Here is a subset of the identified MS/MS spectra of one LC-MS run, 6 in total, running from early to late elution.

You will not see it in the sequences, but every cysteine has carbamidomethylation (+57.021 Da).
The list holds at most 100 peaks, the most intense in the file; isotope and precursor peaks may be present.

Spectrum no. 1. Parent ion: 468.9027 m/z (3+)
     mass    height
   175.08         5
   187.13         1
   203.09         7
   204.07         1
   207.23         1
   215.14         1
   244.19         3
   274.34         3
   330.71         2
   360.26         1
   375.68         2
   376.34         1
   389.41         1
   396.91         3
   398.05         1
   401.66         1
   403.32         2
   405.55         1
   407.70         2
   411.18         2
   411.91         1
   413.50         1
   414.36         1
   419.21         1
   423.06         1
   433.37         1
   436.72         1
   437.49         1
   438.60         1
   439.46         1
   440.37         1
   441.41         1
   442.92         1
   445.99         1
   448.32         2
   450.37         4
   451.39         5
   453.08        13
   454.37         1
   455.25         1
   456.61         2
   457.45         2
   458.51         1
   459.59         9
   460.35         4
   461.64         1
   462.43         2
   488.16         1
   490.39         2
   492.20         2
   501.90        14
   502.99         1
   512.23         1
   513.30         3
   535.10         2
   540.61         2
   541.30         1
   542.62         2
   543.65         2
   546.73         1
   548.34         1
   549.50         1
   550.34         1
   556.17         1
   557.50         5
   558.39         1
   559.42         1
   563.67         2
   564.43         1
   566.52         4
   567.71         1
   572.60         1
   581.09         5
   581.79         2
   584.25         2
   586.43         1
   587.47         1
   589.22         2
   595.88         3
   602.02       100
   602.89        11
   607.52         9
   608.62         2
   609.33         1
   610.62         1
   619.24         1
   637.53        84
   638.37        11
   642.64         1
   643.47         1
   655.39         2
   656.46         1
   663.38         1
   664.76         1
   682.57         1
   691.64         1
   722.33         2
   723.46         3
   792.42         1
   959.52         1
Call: MAAEPIHAPNEPK
Probability correct: 99%
Matched peaks: y11²⁺ = 602.02, y12²⁺ = 637.53, y9²⁺ = 501.90, y8²⁺ = 453.08, b9²⁺ = 459.59, b2 = 203.09, y10-H2O²⁺ = 557.50, a2 = 175.08, y10²⁺ = 566.52, y7²⁺ = 396.91, y2 = 244.19, b3 = 274.34, y5 = 584.25, y6 = 655.39, y6 M+1 = 656.46

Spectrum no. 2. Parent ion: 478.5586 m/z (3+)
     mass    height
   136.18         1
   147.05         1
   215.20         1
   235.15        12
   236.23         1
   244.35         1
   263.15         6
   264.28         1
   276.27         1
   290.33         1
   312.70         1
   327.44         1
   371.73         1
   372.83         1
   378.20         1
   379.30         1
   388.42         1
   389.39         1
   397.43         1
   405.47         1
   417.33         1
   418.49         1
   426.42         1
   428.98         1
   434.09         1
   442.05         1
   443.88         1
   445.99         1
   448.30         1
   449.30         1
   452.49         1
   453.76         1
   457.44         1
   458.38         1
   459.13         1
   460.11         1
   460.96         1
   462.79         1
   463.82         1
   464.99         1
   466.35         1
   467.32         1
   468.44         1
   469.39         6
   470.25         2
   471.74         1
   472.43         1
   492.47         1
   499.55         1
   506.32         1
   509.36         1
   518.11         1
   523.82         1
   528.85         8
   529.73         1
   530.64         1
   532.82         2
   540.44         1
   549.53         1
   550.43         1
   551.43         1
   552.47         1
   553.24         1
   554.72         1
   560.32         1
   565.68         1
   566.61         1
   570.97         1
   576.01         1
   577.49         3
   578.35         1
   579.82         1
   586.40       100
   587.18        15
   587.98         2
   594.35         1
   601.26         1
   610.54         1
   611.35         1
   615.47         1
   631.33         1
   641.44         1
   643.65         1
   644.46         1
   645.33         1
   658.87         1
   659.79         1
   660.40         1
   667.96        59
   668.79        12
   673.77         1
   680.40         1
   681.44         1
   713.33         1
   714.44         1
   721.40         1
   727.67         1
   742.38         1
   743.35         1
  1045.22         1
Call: VYDSCKEYIEK
Probability correct: 99%
Matched peaks: y9²⁺ = 586.40, y10²⁺ = 667.96, a2 = 235.15, y8²⁺ = 528.85, b2 = 263.15, y9-H2O²⁺ = 577.49

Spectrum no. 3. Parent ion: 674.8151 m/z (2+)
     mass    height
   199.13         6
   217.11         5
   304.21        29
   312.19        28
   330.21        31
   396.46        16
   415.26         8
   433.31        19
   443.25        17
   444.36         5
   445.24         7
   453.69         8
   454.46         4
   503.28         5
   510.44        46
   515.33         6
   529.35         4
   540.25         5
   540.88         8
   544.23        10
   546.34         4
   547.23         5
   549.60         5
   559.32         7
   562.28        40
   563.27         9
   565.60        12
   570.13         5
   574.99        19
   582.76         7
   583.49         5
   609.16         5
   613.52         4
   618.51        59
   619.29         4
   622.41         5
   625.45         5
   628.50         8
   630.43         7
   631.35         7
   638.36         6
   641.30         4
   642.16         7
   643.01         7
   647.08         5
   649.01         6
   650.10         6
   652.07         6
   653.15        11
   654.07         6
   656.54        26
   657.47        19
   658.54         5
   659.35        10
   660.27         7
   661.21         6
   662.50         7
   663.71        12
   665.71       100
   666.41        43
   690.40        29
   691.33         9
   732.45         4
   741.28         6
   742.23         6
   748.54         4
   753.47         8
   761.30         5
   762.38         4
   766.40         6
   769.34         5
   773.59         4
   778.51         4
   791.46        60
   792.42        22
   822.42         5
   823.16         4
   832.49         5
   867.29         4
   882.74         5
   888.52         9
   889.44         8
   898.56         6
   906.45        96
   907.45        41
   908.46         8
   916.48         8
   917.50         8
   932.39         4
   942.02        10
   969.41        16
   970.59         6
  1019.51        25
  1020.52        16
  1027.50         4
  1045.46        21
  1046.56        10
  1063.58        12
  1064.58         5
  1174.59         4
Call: (ac)-ASEIDTKEEER
Probability correct: 99%
Matched peaks: prec-H2O²⁺ = 665.71, y7 = 906.45, y6 = 791.46, y10²⁺ = 618.51, y8²⁺ = 510.44, y7 M+1 = 907.45, y4 = 562.28, b3 = 330.21, y5 = 690.40, y2 = 304.21, b3-H2O = 312.19, y8 = 1019.51, y6 M+1 = 792.42, b9 = 1045.46, y3 = 433.31, y9²⁺ = 574.99, b4 = 443.25, y8 M+1 = 1020.52, y6²⁺ = 396.46, b9 M+1 = 1046.56, b6 = 659.35, y4-H2O = 544.23, a8 or y7-H2O = 888.52, y5 M+1 = 691.33, y4 M+1 = 563.27, b8 = 916.48, y7²⁺ = 453.69, b5-H2O = 540.25, b4 M+1 = 444.36, b7-H2O = 769.34, b10 = 1174.59, b9-H2O = 1027.50, b6-H2O = 641.30

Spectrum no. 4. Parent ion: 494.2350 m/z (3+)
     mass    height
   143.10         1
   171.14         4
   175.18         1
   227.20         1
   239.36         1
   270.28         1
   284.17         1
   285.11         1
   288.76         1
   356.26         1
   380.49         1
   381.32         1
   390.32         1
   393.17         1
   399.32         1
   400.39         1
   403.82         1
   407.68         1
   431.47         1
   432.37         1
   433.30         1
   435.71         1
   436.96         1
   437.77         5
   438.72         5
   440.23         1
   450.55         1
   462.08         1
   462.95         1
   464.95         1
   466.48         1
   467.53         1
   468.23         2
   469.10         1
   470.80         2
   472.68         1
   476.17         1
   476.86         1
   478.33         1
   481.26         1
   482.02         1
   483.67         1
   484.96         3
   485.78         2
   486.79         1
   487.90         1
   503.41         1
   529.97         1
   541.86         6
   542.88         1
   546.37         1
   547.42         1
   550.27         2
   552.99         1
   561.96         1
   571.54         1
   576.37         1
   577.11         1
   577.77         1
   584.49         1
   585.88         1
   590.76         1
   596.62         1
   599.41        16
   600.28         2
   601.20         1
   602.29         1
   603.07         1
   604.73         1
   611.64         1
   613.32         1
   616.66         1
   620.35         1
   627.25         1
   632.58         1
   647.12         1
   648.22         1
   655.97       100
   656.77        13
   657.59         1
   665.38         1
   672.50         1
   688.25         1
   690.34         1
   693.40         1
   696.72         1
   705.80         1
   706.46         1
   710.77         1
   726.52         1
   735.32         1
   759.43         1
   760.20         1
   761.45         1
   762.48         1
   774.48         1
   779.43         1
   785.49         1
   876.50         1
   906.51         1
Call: AVLDFEDDSGEKR
Probability correct: 90%
Matched peaks: y11²⁺ = 655.97, y10²⁺ = 599.41, y9²⁺ = 541.86, y11³⁺ = 437.77, b2 = 171.14, y8²⁺ = 468.23

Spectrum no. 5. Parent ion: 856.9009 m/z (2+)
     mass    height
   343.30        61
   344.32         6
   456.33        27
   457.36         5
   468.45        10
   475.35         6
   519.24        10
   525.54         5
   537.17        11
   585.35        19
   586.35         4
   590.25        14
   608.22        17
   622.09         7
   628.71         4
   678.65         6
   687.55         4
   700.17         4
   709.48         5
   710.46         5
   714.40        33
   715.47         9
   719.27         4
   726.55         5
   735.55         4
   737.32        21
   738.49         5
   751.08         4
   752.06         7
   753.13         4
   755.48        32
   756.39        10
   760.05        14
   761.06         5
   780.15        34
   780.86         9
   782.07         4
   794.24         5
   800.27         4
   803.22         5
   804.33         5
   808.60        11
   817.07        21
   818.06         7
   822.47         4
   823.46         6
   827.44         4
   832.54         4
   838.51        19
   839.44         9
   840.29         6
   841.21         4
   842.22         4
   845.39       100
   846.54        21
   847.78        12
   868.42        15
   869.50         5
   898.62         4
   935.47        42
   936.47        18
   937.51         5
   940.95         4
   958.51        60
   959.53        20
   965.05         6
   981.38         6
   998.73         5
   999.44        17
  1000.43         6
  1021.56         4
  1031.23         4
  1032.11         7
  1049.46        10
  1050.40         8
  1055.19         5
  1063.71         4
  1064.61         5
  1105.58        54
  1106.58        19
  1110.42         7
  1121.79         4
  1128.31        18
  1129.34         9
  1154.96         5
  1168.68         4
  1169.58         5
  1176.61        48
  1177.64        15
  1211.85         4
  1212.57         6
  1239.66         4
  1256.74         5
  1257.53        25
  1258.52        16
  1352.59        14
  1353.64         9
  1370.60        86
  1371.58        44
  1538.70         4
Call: DSGGGYAFIMEEIPAR
Probability correct: 99%
Matched peaks: y7 = 845.39, b13 = 1370.60, y3 = 343.30, y8 = 958.51, y9 = 1105.58, y10 = 1176.61, b13 M+1 = 1371.58, y6 = 714.40, y4 = 456.33, b12 = 1257.53, b8-H2O = 737.32, y7 M+1 = 846.54, y8 M+1 = 959.53, y9 M+1 = 1106.58, y5 = 585.35, b10 = 999.44, b7 = 608.22, b12 M+1 = 1258.52, b9 = 868.42, y10 M+1 = 1177.64, b13-H2O = 1352.59, b7-H2O = 590.25, b6 = 537.17, b6-H2O = 519.24, y6 M+1 = 715.47, b13-H2O M+1 = 1353.64, b11-H2O = 1110.42, b10-H2O = 981.38, b10 M+1 = 1000.43, b9 M+1 = 869.50, y4 M+1 = 457.36, b8-H2O M+1 = 738.49, b15 = 1538.70, y7-H2O = 827.44, y5 M+1 = 586.35

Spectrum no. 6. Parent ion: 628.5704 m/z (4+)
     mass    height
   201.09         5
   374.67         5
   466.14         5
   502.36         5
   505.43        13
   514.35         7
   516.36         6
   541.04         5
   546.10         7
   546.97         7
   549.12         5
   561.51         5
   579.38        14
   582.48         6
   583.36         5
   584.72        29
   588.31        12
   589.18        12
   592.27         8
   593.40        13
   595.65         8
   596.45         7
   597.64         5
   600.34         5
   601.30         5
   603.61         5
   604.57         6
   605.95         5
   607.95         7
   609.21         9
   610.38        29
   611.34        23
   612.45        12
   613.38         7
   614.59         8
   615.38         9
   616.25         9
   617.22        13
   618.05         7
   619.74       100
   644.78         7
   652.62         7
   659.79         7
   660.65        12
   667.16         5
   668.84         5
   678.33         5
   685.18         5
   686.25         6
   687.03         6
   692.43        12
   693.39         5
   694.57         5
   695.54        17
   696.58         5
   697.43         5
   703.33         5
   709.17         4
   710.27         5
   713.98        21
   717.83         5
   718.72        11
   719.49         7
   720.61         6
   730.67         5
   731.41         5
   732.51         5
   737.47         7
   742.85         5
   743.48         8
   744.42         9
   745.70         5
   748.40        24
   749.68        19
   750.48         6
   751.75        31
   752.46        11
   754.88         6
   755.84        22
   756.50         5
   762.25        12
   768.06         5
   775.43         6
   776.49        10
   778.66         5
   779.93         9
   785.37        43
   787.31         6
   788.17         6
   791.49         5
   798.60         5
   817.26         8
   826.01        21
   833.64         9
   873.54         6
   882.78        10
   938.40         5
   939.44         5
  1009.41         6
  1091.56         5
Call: DIDGLFNYALTLENAIMTNVQR
Probability correct: 90%
Matched peaks: y13²⁺ = 751.75, y6 = 748.40, b15²⁺ = 826.01, y12²⁺ = 695.54, y5 = 617.22, b9²⁺ = 505.43, y10²⁺ = 588.31, b16²⁺ = 882.78, b5 = 514.35, y5 M+1 = 618.05, b9 = 1009.41, b7 = 775.43, y4 = 516.36, b8 = 938.40

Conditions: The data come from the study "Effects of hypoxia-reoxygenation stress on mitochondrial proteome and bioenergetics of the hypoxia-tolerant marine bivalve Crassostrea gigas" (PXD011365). In terms of species, the sample is from Magallana gigas. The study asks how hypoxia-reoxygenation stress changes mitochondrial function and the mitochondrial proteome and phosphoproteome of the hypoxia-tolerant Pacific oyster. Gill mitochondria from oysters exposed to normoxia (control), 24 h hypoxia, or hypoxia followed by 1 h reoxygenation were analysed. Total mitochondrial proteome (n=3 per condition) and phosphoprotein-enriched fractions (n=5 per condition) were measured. Sample conditions: material: gill mitochondria; extract: phosphoprotein-enriched mitochondrial proteins. The peptides come from proteins digested with trypsin. Acquired with CID fragmentation. Fragments were measured at unit resolution, so match them within 0.5 m/z.